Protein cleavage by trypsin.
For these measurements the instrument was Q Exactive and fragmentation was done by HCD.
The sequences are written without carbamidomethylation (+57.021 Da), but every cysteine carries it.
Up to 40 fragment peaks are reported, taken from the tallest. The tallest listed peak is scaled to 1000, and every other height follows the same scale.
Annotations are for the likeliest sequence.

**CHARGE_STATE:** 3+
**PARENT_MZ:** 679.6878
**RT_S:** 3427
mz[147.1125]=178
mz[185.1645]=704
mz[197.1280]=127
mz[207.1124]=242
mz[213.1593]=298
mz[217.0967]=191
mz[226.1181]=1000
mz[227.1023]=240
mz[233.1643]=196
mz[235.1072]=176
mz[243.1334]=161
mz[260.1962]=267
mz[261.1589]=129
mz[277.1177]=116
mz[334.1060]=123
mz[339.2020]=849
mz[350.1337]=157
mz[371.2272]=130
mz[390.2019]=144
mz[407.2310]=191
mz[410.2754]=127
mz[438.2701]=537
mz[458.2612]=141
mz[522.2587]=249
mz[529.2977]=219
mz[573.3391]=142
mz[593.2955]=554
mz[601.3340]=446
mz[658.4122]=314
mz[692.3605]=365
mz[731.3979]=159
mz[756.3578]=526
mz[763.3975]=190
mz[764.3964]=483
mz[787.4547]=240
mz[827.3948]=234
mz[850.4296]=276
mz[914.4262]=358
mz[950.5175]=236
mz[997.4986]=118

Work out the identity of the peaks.
- 147.1125: y1
- 185.1645: a2
- 213.1593: b2
- 260.1962: y2
- 334.1060: int(ADM[+15.9949])
- 339.2020: int(PQI)
- 350.1337: int(YAD)
- 390.2019: y3-NH3
- 407.2310: y3
- 410.2754: a4
- 438.2701: b4
- 458.2612: y4-CH4SO
- 522.2587: y4
- 529.2977: y5-CH4SO
- 593.2955: y5
- 601.3340: int(PQIVY)
- 692.3605: y6-CH4SO
- 756.3578: y6
- 763.3975: y7-CH4SO
- 764.3964: int(PQIVYY)
- 827.3948: y7
- 850.4296: y8-CH4SO
- 914.4262: y8
- 997.4986: y9-CH4SO

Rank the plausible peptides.
  LVPQIVYYFSAYADM[+15.9949]LK - 0.99

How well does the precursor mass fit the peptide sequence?
A theoretical m/z of 679.6849 puts the error at +4.3 ppm.

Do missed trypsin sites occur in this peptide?
Zero missed sites.

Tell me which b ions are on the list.
b2 and b4.